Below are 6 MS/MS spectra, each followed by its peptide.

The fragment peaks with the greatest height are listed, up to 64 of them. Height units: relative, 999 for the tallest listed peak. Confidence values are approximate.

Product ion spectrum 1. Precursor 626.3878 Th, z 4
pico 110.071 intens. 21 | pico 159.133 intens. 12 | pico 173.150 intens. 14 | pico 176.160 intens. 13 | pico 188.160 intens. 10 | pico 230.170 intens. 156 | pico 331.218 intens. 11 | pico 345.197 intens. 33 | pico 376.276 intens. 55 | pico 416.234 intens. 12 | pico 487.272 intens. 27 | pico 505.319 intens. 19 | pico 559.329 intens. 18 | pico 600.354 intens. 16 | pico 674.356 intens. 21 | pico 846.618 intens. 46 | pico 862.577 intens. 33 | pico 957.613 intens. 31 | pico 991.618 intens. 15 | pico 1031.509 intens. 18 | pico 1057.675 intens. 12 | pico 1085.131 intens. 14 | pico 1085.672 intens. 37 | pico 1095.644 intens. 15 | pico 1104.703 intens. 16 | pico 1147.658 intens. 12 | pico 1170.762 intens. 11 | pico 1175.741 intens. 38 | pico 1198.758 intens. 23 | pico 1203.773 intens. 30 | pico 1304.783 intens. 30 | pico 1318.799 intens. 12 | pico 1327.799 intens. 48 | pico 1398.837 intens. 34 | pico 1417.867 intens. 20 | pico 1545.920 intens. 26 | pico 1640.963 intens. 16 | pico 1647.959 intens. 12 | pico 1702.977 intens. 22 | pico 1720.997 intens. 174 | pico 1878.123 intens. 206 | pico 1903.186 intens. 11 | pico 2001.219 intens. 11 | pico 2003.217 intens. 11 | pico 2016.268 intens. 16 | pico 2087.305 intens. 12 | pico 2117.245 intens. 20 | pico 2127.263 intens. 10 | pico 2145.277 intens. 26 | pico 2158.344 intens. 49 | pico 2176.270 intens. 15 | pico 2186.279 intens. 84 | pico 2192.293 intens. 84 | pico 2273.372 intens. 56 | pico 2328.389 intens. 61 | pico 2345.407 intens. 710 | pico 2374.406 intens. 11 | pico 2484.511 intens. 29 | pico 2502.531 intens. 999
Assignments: 376.276 (y1 +K[TMT6plex]), 505.319 (y2 +E), 862.577 (y3 +K[TMT6plex]), 991.618 (y4 +E), 1104.703 (y5 +L), 1175.741 (y6 +A), 1304.783 (y7 +E), 1417.867 (y8 +L), 1545.920 (y9 +Q), 1903.186 (y10 +K[TMT6plex]), 2016.268 (y11 +L), 2087.305 (y12 +A), 2158.344 (y13 +A), 345.197 (b1 +[TMT6plex]-D), 416.234 (b2 +A), 487.272 (b3 +A), 600.354 (b4 +L), 957.613 (b5 +K[TMT6plex]), 1085.672 (b6 +Q), 1198.758 (b7 +L), 1327.799 (b8 +E), 1398.837 (b9 +A), 1640.963 (b11 +LE), 2127.263 (b13 +K[TMT6plex]E), 1057.675 (a6), 1170.762 (a7), 2502.531 (precursor), 230.170 (whole tag)
Ranking: {"[TMT6plex]-DAALK[TMT6plex]QLEALEK[TMT6plex]EK[TMT6plex]": "99%"}
Mods: a TMT 6/10/11-plex tag on the N-terminus, a TMT 6/10/11-plex tag on K5, a TMT 6/10/11-plex tag on K12 and a TMT 6/10/11-plex tag on K14 | Cleavages seen: 13 of 13 | Protein: Nuclear mitotic apparatus protein 1 (NUMA1, Q14980) | Protein positions: 600-613 | Species: Homo sapiens

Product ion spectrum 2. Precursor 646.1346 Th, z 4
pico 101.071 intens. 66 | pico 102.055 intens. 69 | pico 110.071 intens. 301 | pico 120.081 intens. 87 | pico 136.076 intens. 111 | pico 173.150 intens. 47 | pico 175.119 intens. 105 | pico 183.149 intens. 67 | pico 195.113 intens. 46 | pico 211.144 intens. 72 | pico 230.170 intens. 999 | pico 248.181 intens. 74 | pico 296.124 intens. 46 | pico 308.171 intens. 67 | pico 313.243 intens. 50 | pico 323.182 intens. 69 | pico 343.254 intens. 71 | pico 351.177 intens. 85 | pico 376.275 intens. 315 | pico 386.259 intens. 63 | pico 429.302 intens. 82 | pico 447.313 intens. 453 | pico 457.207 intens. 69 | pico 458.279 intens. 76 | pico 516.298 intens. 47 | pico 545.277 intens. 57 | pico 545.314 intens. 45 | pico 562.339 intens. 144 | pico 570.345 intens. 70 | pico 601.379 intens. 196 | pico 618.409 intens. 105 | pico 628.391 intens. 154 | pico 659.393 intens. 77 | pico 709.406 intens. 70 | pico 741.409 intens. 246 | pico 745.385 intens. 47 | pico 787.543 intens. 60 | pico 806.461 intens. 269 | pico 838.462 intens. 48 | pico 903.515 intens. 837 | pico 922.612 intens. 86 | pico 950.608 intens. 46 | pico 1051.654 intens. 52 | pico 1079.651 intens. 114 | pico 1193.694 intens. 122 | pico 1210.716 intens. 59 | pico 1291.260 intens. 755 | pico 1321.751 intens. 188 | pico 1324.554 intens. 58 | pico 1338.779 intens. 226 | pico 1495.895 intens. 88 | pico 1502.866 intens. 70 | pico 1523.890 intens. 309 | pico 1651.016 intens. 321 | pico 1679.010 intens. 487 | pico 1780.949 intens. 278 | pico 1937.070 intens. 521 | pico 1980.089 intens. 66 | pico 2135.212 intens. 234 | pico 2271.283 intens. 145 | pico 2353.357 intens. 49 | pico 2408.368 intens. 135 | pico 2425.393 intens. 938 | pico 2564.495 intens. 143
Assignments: 376.275 (y1 +K[TMT6plex]), 447.313 (y2 +A), 562.339 (y3 +D), 709.406 (y4 +F), 806.461 (y5 +P), 903.515 (y6 +P), 1502.866 (y9 +NQK[TMT6plex]), 343.254 (b1 +[TMT6plex]-L), 787.543 (b3 +K[TMT6plex]S), 950.608 (b4 +Y), 1079.651 (b5 +E), 1193.694 (b6 +N), 1321.751 (b7 +Q), 1679.010 (b8 +K[TMT6plex]), 2135.212 (b12), 429.302 (y2-H2O), 545.314 (y3-NH3), 922.612 (a4), 1051.654 (a5), 1651.016 (a8), 1291.260 (precursor²⁺), 457.207 (PPFD internal), 101.071 (immonium Q), 102.055 (immonium E), 120.081 (immonium F), 136.076 (immonium Y), 230.170 (whole tag)
Ranking: {"[TMT6plex]-LK[TMT6plex]SYENQK[TMT6plex]PPFDAK[TMT6plex]": "99%"}
Mods: a TMT 6/10/11-plex tag on the N-terminus, a TMT 6/10/11-plex tag on K2, a TMT 6/10/11-plex tag on K8 and a TMT 6/10/11-plex tag on K14 | Cleavages seen: 12 of 13 | Protein: NADPH--cytochrome P450 reductase (POR, P16435) | Protein positions: 266-279 | Species: Homo sapiens

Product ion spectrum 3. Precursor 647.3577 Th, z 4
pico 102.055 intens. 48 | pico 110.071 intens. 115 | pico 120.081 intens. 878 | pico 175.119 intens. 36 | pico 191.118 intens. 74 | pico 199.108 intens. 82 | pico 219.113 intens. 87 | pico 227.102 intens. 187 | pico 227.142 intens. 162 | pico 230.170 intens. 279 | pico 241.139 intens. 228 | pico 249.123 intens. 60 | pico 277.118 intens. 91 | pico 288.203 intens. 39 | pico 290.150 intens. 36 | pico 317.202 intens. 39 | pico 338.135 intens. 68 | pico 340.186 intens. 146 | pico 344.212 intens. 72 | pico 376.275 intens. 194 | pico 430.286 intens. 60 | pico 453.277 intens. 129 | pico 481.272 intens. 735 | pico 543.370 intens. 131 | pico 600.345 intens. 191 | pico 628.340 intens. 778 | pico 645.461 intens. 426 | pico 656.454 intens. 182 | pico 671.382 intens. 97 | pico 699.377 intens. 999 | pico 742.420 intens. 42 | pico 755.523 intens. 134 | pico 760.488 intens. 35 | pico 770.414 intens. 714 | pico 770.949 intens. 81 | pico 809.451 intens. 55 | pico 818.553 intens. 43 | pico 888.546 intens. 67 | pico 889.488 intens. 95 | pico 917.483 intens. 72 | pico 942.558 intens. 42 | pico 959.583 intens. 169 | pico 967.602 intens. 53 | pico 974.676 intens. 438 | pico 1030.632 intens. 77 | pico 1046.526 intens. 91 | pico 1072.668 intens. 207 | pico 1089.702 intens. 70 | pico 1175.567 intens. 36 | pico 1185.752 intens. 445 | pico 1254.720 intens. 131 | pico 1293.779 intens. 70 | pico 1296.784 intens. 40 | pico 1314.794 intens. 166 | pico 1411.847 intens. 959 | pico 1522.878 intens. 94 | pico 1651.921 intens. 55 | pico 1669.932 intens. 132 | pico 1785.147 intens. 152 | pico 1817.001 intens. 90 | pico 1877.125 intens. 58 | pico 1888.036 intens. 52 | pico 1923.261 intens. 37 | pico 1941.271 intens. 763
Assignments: 376.275 (y1 +K[TMT6plex]), 645.461 (y3 +IR), 760.488 (y4 +D), 888.546 (y5 +Q), 959.583 (y6 +A), 1072.668 (y7 +L), 1185.752 (y8 +L), 1314.794 (y9 +E), 1411.847 (y10 +P), 770.949 (y11²⁺ +E), 1669.932 (y12 +E), 1817.001 (y13 +F), 1888.036 (y14 +A), 344.212 (b2 +[TMT6plex]-GG), 481.272 (b3 +H), 241.139 (b3²⁺), 628.340 (b4 +F), 699.377 (b5 +A), 770.414 (b6 +A), 917.483 (b7 +F), 1046.526 (b8 +E), 1175.567 (b9 +E), 942.558 (y6-NH3), 1296.784 (y9-H2O), 1522.878 (y11-H2O), 1651.921 (y12-H2O), 453.277 (a3), 600.345 (a4), 671.382 (a5), 742.420 (a6), 889.488 (a7), 191.118 (FA-CO internal), 199.108 (EP-CO internal), 219.113 (FA internal), 227.102 (EP internal), 249.123 (FE-CO internal), 277.118 (FE internal), 290.150 (FAA internal), 340.186 (PEL internal), 102.055 (immonium E), 110.071 (immonium H), 120.081 (immonium F), 230.170 (whole tag)
Ranking: {"[TMT6plex]-GGHFAAFEEPELLAQDIRK[TMT6plex]": "99%"}
Mods: a TMT 6/10/11-plex tag on the N-terminus and a TMT 6/10/11-plex tag on K19 | Cleavages seen: 16 of 18 | Protein: Epoxide hydrolase 1 (EPHX1, P07099) | Protein positions: 429-447 | Species: Homo sapiens

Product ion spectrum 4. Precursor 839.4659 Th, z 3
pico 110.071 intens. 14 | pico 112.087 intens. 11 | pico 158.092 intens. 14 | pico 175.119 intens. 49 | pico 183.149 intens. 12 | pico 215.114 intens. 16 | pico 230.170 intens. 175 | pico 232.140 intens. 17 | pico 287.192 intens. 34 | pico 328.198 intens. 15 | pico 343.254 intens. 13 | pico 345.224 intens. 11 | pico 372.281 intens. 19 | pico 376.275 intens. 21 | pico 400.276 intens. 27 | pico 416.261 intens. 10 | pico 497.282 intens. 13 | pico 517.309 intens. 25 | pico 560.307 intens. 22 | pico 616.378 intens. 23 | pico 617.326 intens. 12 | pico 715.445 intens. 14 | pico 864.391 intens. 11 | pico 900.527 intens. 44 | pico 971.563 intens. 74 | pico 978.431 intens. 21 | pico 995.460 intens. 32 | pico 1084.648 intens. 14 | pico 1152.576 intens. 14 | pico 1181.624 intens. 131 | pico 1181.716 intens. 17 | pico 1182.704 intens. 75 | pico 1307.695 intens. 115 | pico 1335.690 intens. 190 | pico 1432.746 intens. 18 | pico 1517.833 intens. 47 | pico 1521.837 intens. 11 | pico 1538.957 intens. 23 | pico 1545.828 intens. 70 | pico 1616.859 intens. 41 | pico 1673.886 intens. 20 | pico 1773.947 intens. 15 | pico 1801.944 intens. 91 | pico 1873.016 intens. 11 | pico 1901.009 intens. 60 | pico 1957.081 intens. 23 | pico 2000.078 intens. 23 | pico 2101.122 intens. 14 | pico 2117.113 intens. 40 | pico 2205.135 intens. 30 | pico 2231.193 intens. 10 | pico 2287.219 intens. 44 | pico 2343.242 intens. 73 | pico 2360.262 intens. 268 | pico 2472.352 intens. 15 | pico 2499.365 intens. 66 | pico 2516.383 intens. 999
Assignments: 175.119 (y1 +R), 232.140 (y2 +G), 345.224 (y3 +L), 416.261 (y4 +A), 517.309 (y5 +T), 616.378 (y6 +V), 715.445 (y7 +V), 900.527 (y9 +GQ), 971.563 (y10 +A), 1084.648 (y11 +I), 1538.957 (y13 +K[TMT6plex]P), 1957.081 (y17), 2117.113 (y18 +C[Carbamidomethyl]), 287.192 (b1 +[TMT6plex]-G), 400.276 (b2 +L), 560.307 (b3 +C[Carbamidomethyl]), 617.326 (b4 +G), 864.391 (b6 +SC[Carbamidomethyl]), 978.431 (b7 +N), 1335.690 (b8 +K[TMT6plex]), 1432.746 (b9 +P), 1545.828 (b10 +I), 1616.859 (b11 +A), 1673.886 (b12 +G), 1801.944 (b13 +Q), 1901.009 (b14 +V), 2000.078 (b15 +V), 2101.122 (b16 +T), 158.092 (y1-NH3), 215.114 (y2-NH3), 328.198 (y3-NH3), 372.281 (a2), 1307.695 (a8), 1517.833 (a10), 1773.947 (a13), 1873.016 (a14), 2516.383 (precursor), 112.087 (immonium R-NH3), 230.170 (whole tag)
Ranking: {"[TMT6plex]-GLC[Carbamidomethyl]GSC[Carbamidomethyl]NK[TMT6plex]PIAGQVVTALGR": "99%"}
Mods: a TMT 6/10/11-plex tag on the N-terminus, carbamidomethylation on C3, carbamidomethylation on C6 and a TMT 6/10/11-plex tag on K8 | Cleavages seen: 18 of 19 | Protein: Transforming growth factor beta-1-induced transcript 1 protein (TGFB1I1, O43294) | Protein positions: 226-245 | Species: Homo sapiens

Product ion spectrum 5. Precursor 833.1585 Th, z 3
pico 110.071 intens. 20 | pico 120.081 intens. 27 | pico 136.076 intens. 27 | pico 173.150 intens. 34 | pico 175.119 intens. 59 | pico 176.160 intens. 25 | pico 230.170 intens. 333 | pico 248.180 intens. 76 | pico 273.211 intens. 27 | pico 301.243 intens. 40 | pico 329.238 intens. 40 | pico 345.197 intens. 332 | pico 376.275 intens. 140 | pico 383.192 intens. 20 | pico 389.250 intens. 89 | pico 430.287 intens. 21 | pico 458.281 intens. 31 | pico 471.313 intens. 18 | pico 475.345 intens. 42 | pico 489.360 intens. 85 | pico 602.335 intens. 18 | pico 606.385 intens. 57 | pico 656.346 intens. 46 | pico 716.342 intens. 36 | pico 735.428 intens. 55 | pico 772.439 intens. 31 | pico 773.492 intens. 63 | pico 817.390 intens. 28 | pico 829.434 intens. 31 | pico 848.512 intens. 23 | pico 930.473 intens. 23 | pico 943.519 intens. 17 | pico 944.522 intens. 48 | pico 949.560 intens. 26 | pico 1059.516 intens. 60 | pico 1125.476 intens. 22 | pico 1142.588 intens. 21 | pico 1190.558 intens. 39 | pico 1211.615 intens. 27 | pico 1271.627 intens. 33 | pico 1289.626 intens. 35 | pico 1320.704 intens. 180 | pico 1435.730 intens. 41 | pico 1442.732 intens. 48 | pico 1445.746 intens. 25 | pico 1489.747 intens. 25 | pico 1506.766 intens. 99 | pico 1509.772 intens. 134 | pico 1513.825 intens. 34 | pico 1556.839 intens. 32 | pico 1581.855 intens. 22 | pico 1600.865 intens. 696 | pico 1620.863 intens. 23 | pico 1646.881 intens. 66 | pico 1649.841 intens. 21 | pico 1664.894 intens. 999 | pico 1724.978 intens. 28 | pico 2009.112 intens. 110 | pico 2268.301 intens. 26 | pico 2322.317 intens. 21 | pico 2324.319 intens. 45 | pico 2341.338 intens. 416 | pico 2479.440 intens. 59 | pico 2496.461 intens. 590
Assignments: 376.275 (y1 +K[TMT6plex]), 489.360 (y2 +L), 1724.978 (y10), 773.492 (b3 +[TMT6plex]-AK[TMT6plex]D), 2009.112 (b11), 273.211 (a1), 120.081 (immonium F), 230.170 (whole tag)
Ranking: {"[TMT6plex]-AK[TMT6plex]DQLTC[Carbamidomethyl]NK[TMT6plex]FDLK[TMT6plex]": "90%"}
Mods: a TMT 6/10/11-plex tag on the N-terminus, a TMT 6/10/11-plex tag on K2, carbamidomethylation on C7, a TMT 6/10/11-plex tag on K9 and a TMT 6/10/11-plex tag on K13 | Cleavages seen: 3 of 12 | Protein: Complement C3 (C3, P01024) | Protein positions: 1352-1364 | Species: Homo sapiens

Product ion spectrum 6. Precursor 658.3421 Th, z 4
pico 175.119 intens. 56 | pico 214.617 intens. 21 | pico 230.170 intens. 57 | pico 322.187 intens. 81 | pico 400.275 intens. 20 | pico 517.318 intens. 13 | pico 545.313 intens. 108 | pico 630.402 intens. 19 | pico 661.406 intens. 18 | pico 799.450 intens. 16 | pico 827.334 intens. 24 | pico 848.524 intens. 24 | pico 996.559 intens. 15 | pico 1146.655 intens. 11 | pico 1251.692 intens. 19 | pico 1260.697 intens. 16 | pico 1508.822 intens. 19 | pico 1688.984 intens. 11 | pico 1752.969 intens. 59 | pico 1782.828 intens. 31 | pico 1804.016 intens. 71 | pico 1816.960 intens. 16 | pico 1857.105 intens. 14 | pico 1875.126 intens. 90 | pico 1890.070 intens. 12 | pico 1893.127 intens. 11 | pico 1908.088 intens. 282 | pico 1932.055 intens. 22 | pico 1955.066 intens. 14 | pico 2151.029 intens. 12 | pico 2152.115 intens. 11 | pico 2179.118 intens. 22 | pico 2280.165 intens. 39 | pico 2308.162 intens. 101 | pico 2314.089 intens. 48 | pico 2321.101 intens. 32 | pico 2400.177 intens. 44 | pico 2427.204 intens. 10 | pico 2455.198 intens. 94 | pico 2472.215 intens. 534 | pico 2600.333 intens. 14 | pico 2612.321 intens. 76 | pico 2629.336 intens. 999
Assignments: 175.119 (y1 +R), 322.187 (y2 +F), 827.334 (y6), 1782.828 (y13), 848.524 (b4), 1146.655 (b7 +PSN), 1260.697 (b8 +N), 1688.984 (b10 +AK[TMT6plex]), 1804.016 (b11 +D), 230.170 (whole tag)
Ranking: {"[TMT6plex]-SSSK[TMT6plex]PSNNAK[TMT6plex]DEC[Carbamidomethyl]SEFR": "90%"}
Mods: a TMT 6/10/11-plex tag on the N-terminus, a TMT 6/10/11-plex tag on K4, a TMT 6/10/11-plex tag on K10 and carbamidomethylation on C13 | Cleavages seen: 7 of 16 | Protein: Serine protease inhibitor Kazal-type 5 (SPINK5, Q9NQ38) | Protein positions: 904-920 | Species: Homo sapiens

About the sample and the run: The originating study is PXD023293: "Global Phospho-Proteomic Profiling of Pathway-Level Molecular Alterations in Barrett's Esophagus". The material is from Homo sapiens. Protease used: trypsin. These spectra were measured on Q Exactive HF-X. The peak lists were processed by MaxQuant, which moves fragments of known charge to their 1+ m/z.